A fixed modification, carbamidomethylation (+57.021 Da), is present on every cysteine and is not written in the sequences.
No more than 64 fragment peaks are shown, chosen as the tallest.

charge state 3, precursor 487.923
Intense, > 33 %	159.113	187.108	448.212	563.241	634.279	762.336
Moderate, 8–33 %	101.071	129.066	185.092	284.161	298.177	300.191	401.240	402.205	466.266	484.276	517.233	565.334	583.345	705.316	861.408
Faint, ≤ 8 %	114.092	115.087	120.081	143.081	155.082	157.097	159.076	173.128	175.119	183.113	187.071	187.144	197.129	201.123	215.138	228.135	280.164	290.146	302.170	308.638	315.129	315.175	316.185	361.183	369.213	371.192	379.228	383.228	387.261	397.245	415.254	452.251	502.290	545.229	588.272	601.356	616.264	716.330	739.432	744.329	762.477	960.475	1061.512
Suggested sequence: SVITTVVGAADSAS[Formyl]R 90%
PTMs: formylation on S14 | Calculated mass: 1460.7471 Da | Share of listed intensity explained: 85% | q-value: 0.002
Identified fragments:
101.071,int. GA-CO
115.087,int. AA-CO
129.066,int. GA
143.081,int. AA
157.097,int. VG
159.076,int. SA
159.113,a2
173.128,int. TV-CO
175.119,y1
183.113,int. TV-H2O
187.071,int. AD
187.108,b2
187.144,int. IT-CO
197.129,int. IT-H2O
201.123,int. TV
215.138,int. IT
228.135,int. VGA
284.161,int. TTV-H2O
290.146,y2
298.177,int. ITT-H2O
300.191,b3
302.170,int. TTV
308.638,y6-H2O^2
315.129,int. GAAD
316.185,int. ITT
361.183,y3
383.228,b4-H2O
401.240,b4
415.254,int. VITT
448.212,y4
484.276,b5-H2O
502.290,b5
545.229,y5-H2O
563.241,y5
583.345,b6-H2O
601.356,b6
616.264,y6-H2O
634.279,y6
705.316,y7
739.432,b8-H2O
744.329,y8-H2O
762.336,y8
861.408,y9
960.475,y10
1061.512,y11

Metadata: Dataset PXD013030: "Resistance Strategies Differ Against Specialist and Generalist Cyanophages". Sample details: organism: Synechococcus; treatment: cyanophage infection. Protein digestion was performed with trypsin. Spectra were acquired by HCD fragmentation; the instrument was Q Exactive.